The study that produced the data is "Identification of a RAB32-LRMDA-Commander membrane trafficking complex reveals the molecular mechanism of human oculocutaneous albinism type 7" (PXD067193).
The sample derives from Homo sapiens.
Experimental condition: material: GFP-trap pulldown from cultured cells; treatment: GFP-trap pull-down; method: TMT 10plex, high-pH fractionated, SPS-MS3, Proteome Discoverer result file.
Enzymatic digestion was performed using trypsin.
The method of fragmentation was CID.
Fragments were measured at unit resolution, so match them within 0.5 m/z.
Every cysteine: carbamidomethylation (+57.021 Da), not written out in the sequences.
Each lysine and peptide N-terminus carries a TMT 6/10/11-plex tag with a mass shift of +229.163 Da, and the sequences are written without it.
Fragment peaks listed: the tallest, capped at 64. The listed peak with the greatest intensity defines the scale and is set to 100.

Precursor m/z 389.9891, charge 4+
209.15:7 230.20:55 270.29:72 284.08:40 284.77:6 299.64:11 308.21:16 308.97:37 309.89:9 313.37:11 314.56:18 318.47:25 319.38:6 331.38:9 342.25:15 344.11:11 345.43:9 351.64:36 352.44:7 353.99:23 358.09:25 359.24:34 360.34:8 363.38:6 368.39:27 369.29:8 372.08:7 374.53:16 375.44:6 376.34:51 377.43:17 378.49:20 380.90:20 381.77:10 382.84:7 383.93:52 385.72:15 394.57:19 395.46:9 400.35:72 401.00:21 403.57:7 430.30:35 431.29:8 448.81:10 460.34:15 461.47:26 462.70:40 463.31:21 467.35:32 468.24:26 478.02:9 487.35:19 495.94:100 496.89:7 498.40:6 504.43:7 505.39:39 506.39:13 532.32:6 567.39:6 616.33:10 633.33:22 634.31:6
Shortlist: {"EAHKQEK": "very high, 98%"}
Chemical formula: C60[13C]12H120N15[15N]3O19
Calculated monoisotopic mass: 1555.9291 Da
Mass error: -1.1 ppm
Backbone bonds with an ion: 6 of 6
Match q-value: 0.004
From protein: Translation machinery-associated protein 16 (TMA16, Q96EY4)
Position in protein: 30-36
Ion assignments: 308.97 is b4 3+ | 351.64 is b5 3+ | 359.24 is b1 | 360.34 is b1 13C | 376.34 is y1 | 377.43 is y1 13C | 400.35 is y6 3+ | 430.30 is b2 | 431.29 is b2 13C | 462.70 is b4 2+ | 495.94 is y4 2+ | 505.39 is y2 | 506.39 is y2 13C | 567.39 is b3 | 633.33 is y3 | 634.31 is y3 13C